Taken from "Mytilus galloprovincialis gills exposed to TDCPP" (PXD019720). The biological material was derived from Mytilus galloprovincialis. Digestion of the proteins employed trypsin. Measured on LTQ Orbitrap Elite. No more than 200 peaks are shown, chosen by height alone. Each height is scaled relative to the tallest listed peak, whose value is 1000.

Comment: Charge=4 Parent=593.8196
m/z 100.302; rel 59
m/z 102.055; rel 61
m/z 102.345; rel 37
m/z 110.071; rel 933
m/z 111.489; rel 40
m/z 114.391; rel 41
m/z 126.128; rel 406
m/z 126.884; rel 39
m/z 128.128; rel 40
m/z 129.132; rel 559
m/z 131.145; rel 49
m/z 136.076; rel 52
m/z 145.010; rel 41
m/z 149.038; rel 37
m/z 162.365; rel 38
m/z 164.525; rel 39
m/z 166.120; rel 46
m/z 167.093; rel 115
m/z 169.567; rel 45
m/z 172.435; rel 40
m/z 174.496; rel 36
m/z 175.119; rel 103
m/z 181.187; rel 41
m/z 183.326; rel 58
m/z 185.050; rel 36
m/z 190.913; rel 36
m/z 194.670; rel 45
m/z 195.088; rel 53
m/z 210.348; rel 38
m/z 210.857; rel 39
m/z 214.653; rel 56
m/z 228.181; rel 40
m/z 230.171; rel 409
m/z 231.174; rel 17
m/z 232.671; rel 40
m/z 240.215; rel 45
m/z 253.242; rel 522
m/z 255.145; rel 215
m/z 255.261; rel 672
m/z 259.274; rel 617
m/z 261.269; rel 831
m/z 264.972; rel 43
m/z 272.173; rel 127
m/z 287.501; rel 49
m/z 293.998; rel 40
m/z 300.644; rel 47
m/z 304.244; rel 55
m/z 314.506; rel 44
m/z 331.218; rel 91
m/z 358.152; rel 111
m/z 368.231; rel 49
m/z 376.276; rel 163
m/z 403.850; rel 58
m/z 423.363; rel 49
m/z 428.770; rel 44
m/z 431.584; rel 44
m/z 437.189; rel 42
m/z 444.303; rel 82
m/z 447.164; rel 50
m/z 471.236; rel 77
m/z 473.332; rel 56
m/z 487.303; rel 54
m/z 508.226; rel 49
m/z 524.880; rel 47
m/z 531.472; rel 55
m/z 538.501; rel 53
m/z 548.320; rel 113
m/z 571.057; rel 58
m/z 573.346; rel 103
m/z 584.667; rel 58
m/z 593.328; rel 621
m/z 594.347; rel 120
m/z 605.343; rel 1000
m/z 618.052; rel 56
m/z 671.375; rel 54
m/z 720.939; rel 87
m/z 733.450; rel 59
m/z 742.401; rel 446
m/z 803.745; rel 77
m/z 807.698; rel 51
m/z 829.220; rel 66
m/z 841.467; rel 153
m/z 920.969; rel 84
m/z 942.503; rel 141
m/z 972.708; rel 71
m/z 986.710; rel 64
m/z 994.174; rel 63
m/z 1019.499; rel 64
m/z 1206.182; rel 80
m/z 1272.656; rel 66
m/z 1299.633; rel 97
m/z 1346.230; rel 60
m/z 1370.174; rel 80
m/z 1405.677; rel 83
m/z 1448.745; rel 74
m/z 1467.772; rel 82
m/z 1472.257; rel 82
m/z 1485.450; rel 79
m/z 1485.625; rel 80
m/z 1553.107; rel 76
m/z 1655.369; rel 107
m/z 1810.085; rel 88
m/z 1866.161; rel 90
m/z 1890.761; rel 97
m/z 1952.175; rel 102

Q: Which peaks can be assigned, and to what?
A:
102.055	E immonium
110.071	H immonium
126.128	reporter ion
128.128	reporter ion
129.132	reporter ion
131.145	reporter ion
136.076	Y immonium
175.119	y1
230.171	whole tag
231.174	whole tag iso1
255.145	y2-NH3
272.173	y2
331.218	b1
358.152	int HGY
368.231	y3-NH3
444.303	b2
471.236	int HGYI
548.320	y4
573.346	b3
605.343	y5
742.401	y6
841.467	y7
942.503	b6-NH3

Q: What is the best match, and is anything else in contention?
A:
* [+229.1629]-TIETERPYNTPVHGYIPR	almost certain, 99%

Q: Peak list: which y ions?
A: y1, y2, y4, y5, y6 and y7.